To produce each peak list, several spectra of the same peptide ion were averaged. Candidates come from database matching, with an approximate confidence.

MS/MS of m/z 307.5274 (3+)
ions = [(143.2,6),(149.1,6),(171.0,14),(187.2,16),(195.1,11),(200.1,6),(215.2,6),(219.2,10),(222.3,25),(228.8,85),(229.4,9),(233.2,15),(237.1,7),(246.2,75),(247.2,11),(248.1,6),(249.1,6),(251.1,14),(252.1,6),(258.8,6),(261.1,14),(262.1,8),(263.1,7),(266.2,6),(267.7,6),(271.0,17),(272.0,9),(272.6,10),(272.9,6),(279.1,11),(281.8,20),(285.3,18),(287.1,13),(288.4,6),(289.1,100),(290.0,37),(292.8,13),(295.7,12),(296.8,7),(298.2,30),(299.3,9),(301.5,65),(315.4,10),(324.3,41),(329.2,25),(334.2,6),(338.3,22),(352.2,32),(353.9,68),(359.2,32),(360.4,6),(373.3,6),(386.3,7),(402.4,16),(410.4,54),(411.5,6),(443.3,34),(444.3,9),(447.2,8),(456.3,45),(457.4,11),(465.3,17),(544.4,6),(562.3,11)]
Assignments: 187.2 [a2], 215.2 [b2], 228.8 [y4(2+)], 233.2 [b4(2+)], 246.2 [y2], 281.8 [b5(2+)], 285.3 [y5(2+)], 301.5 [parent-H2O(3+)], 324.3 [a3], 334.2 [b3-H2O], 338.3 [b6(2+)], 352.2 [b3], 353.9 [y6(2+)], 359.2 [y3], 360.4 [y3 iso1], 410.4 [y7(2+)], 456.3 [y4], 457.4 [y4 iso1], 465.3 [b4], 562.3 [b5]
Sequence: TLHLPLAR - 99%
Mods: none; Theoretical neutral mass: 919.5603 Da; Matched intensity: 52%; Backbone bonds with an ion: 6 of 7; Species: Schizosaccharomyces pombe

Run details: Organism(s): Schizosaccharomyces pombe. Peptide fragmentation: CID. The fragment scans are low resolution (about ±0.5 m/z).